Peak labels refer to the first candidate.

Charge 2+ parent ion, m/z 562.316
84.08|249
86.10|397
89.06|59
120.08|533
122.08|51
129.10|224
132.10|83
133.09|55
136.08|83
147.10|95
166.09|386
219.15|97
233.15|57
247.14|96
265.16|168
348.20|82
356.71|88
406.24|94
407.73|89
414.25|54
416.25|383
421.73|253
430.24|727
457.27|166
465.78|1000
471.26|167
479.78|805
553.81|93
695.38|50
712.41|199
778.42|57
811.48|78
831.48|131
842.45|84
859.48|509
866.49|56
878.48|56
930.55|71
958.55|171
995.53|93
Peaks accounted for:
mz,ion
166.09,y1
265.16,y2
866.49,y7
995.53,y8
414.25,b3
712.41,b6
356.71,b6++
859.48,b7
430.24,b7++
958.55,b8
479.78,b8++
247.14,y2-H2O
695.38,b6-NH3
348.20,b6-NH3++
842.45,b7-NH3
421.73,b7-NH3++
471.26,b8-NH3++
831.48,a7
930.55,a8
553.81,p-NH3++
84.08,imm(K-NH3)
86.10,imm(L/I)
120.08,imm(F)
Candidate: KERIGQFVF
Confidence: 0.99
PTMs: none | Formula: C53H82N14O13 | Intensity explained: 67% | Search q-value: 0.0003 | From protein: L-aminoadipate-semialdehyde dehydrogenase-phosphopantetheinyl transferase (AASDHPPT, Q9NRN7) | Protein positions: 45-53 | Order not shown by the fragments: I4-Q6

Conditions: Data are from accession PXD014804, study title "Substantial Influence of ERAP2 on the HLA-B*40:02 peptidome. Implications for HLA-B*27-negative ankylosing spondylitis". Sampled organism(s): Homo sapiens. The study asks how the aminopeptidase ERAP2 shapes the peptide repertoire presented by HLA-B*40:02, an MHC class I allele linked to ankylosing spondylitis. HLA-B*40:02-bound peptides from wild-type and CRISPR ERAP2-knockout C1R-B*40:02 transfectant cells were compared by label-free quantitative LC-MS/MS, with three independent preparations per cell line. Sample details: strain: HMy2.C1R transfected with HLA-B*40:02; material: B lymphoblastoid cells; extract: HLA class I-bound peptides (W6/32 immunoaffinity, acid elution). No digest: the peptides were measured without adding a protease. The instrument in this experiment was Q Exactive; ions were fragmented by HCD.